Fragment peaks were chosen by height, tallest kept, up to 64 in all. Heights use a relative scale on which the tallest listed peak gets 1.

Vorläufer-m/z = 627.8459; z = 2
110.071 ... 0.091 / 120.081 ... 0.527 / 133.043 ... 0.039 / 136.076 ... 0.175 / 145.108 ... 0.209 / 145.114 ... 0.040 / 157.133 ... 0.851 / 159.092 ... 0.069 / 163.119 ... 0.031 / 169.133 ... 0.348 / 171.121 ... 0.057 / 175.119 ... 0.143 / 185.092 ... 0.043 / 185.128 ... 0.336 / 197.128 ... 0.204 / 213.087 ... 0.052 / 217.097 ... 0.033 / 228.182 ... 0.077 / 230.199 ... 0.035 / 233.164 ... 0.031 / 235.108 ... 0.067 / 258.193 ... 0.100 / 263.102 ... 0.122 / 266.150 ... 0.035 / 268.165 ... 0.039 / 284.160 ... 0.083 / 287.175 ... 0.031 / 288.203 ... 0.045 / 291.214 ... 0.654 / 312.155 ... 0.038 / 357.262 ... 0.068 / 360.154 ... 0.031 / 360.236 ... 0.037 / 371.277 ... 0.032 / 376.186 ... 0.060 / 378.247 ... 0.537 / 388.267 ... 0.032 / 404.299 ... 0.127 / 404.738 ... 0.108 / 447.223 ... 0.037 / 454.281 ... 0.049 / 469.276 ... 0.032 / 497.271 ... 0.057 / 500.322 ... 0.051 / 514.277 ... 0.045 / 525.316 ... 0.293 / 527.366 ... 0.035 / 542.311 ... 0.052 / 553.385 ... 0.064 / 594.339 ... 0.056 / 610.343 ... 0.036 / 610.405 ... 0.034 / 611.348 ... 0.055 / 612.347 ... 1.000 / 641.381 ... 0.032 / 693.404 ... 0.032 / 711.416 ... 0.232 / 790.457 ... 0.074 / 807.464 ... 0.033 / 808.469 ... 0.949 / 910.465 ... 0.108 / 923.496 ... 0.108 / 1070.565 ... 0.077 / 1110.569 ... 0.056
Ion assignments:
120.081 imm. F
145.108 whole tag
157.133 a2
169.133 int PV-CO
185.092 int DP-CO
185.128 b2
197.128 int PV
213.087 int DP
217.097 int SF-H2O
235.108 int SF
263.102 int FD
266.150 int PVS-H2O
284.160 int PVS
291.214 y1
312.155 int DPV
360.154 int FDP
360.236 y2-H2O
376.186 int LFD
378.247 y2
404.738 y6++
447.223 b4
525.316 y3
594.339 y4-H2O
612.347 y4
693.404 y5-H2O
711.416 y5
790.457 y6-H2O
808.469 y6
923.496 y7
1070.565 y8
What it could be:
* ALFDPVSFSK[+144.1021]	99%
Elemental formula: C57[13C]3H91N12[15N]O16
Calculated mass: 1253.6778 Da
Mass error: -0.4 ppm
Matched intensity: 78%
Backbone bonds with an ion: 8 of 9
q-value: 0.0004

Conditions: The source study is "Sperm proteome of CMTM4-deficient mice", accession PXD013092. This sample is of Mus musculus origin. Conditions of this sample: material: sperm; itraq mix: Cmtm4 knockout and wild type. The protease used was trypsin. The spectra were recorded on Q Exactive.